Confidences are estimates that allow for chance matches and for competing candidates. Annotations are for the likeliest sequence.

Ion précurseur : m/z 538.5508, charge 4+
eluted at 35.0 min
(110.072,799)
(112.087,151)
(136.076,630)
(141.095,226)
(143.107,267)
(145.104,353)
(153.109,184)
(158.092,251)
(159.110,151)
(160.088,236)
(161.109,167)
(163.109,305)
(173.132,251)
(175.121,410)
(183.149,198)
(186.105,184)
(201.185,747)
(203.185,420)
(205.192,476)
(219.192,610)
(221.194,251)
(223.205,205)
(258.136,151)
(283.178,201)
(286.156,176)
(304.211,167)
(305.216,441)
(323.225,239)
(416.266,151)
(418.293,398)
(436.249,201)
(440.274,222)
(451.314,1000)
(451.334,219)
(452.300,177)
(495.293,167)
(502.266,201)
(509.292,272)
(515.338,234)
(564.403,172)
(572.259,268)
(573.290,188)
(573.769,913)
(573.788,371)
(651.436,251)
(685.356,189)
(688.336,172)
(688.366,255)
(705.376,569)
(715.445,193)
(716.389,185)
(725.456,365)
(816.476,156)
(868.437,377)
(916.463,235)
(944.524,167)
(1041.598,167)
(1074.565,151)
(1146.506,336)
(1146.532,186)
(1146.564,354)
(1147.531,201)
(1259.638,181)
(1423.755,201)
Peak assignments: y1 at 451.314, y2 at 564.403, y3 at 651.436, b3 at 705.376, b4 at 868.437, b6 at 1146.532, b6²⁺ at 573.769, b7 at 1259.638, b3-NH3 at 688.366, immonium R-NH3 at 112.087, immonium Y at 136.076, b6 isotope at 1147.531
Possible peptides:
1. (itraq8)-REDYYDIQLSIK(itraq8) | 0.99
Mods: an iTRAQ 8-plex tag on the N-terminus and an iTRAQ 8-plex tag on K12
Formula: C83[13C]14H155N23[15N]2O29
Monoisotopic mass: 2150.1833 Da
Error: -4.3 ppm
Matched intensity: 26%
Cleavages seen: 7 of 11
Measured neutral mass: 2150.174 Da

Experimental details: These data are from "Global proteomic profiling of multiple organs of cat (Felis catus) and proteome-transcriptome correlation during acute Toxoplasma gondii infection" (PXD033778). The sample was obtained from Felis catus. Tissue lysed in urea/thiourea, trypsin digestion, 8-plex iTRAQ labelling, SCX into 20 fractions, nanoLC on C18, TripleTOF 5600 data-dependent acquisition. Recorded for this sample: time: 7 days post-infection. The peptides come from proteins digested with trypsin. Instrument | TripleTOF 5600.